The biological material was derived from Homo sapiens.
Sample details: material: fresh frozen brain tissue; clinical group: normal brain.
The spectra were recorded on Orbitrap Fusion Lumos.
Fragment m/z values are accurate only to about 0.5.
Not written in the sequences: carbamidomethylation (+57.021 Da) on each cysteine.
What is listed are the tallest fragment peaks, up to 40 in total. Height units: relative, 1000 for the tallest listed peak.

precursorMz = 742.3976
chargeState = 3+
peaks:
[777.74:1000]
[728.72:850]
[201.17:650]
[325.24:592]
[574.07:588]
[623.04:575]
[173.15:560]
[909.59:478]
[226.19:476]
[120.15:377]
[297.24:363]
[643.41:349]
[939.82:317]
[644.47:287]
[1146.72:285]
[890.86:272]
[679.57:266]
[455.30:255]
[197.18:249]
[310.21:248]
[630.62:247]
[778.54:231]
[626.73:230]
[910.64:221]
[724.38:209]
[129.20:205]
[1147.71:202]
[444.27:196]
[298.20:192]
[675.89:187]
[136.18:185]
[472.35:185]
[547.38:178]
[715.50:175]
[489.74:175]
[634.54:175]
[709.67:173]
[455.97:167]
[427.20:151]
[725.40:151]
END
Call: TVFPGAVPVLPAS(+79.97)PPPKDSLR - 99%
Elemental formula: C100H162N25O30P; Precursor error: +2.4 ppm; Share of listed intensity explained: 64%; Bonds covered: 7 of 20; Protein: Epidermal growth factor receptor substrate 15-like 1 (EPS15L1, Q9UBC2); Protein positions: 217-237; Observed mass: 2224.171 Da; Order not fixed by the main ion series: T1-V2, P4-V7, P8-V9, P11-S13, P16-R21
Fragment assignments: y6 at 715.50 | y8 at 909.59 | y8^2 at 455.30 | y11^2 at 623.04 | y12^2 at 679.57 | y14^2 at 777.74 | y18^2 at 939.82 | y18^3 at 626.73 | y19^3 at 675.89 | b2 at 201.17 | y4-H2O at 472.35 | y9-H3PO4^2 at 489.74 | y11-H3PO4 at 1146.72 | y12-H3PO4^2 at 630.62 | b4-H2O at 427.20 | a2 at 173.15 | y10^2 or y11-H3PO4^2 at 574.07 | y13^2 or y14-H3PO4^2 at 728.72 | y17^2 or y18-H3PO4^2 at 890.86 | immonium F at 120.15 | y8 M+1 at 910.64 | y11-H3PO4 M+1 at 1147.71